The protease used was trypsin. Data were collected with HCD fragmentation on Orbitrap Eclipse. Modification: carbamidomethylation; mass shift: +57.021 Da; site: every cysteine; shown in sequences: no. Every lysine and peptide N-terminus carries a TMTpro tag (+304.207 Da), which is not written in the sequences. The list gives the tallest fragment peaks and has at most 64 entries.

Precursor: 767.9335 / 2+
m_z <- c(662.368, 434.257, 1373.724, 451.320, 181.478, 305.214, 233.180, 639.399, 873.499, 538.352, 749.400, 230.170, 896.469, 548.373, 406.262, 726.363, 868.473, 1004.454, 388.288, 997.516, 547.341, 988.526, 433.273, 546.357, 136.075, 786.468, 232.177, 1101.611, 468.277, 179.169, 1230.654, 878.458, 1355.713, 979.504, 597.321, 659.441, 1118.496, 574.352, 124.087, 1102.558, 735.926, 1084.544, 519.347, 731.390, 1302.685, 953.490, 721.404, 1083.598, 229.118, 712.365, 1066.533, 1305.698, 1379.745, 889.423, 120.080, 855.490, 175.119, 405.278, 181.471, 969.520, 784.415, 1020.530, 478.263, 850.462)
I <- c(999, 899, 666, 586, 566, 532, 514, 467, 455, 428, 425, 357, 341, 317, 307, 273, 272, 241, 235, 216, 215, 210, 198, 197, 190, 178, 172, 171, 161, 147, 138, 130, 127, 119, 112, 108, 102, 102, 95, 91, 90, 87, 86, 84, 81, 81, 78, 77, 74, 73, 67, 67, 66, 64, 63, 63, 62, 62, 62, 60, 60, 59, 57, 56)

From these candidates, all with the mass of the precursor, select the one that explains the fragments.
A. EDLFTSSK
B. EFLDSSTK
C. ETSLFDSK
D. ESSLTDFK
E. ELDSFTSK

Best fit: E

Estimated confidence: confident
Peaks accounted for: 662.368: b3; 434.257: b1; 451.320: y1; 305.214: cleaved tag; 639.399: y3; 873.499: y5; 538.352: y2; 749.400: b4; 896.469: b5; 406.262: a1; 868.473: a5; 997.516: b6; 547.341: b2; 988.526: y6; 786.468: y4; 1101.611: y7; 878.458: b5-H2O; 979.504: b6-H2O; 1084.544: b7; 519.347: a2; 731.390: b4-H2O; 721.404: a4; 1083.598: y7-H2O; 229.118: int LD; 1066.533: b7-H2O; 120.080: imm F; 855.490: y5-H2O; 969.520: a6